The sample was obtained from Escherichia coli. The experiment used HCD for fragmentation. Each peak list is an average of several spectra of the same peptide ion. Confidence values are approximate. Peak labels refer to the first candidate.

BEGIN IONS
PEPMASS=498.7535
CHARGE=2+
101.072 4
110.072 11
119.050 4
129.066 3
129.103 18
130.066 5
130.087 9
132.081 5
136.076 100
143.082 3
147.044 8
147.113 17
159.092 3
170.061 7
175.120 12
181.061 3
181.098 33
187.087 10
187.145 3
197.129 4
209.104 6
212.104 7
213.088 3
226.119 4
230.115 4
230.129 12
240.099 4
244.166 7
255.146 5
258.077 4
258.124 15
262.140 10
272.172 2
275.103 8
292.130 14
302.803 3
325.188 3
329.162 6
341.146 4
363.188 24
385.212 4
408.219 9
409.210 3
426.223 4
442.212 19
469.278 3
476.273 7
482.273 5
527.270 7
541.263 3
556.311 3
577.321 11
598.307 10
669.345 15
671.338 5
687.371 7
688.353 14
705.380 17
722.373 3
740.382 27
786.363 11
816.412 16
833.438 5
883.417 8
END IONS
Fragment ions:
147.11 y1
262.14 y2
363.19 y3
476.27 y4
577.32 y5
705.38 y6
833.44 y7
292.13 b2
129.10 y1-H2O
130.09 y1-NH3
230.13 y4-NH3²⁺
687.37 y6-H2O
688.35 y6-NH3
816.41 y7-NH3
408.22 y7-H2O²⁺
275.10 b2-NH3
212.10 internal QT-H2O
230.12 internal QT
101.07 imm Q
136.08 imm Y
Possible identities: {"YQQTITDK": "99%"}
Modifications: none
Molecular formula: C43H69N11O16
Bonds covered: 7 of 7
Order not shown by the fragments: none